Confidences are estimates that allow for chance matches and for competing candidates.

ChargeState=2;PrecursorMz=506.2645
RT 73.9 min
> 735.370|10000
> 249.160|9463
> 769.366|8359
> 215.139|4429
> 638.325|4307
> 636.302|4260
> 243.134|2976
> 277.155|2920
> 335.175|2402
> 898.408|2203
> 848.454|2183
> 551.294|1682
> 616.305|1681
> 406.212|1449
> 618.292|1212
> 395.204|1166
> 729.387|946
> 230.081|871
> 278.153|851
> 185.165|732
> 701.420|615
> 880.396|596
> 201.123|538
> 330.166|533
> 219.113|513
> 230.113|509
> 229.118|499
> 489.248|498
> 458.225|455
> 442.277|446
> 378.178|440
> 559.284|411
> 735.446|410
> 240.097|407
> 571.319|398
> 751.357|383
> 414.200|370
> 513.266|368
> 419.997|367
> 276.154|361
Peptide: YLVETAGMK
Certainty: secure, 99%
PTMs: none | Monoisotopic mass: 1010.5107 Da | Cleavages seen: 6 of 8 | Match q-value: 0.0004 | Measured neutral mass: 1010.514 Da
Annotation: 735.37 [y7] | 249.16 [a2] | 636.30 [y6] | 277.16 [b2] | 335.18 [y3] | 848.45 [y8] | 406.21 [y4] | 618.29 [y6-H2O] | 278.15 [y2] | 201.12 [int. VE-CO] | 330.17 [int. VET] | 230.11 [int. TAG] | 229.12 [int. VE] | 489.25 [y5-H2O]
Further peaks fit a co-eluting peptide: LEMSGVGYR, 2+, precursor 506.25. Ions: 243.13 [b2] | 395.20 [y3] | 551.29 [y5] | 638.33 [y6] | 769.37 [y7] | 898.41 [y8]

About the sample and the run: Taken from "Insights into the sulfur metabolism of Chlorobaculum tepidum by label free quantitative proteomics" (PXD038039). The sample is from Chlorobaculum tepidum TLS. The protein sample was treated with trypsin for digestion. The fragments were produced by HCD.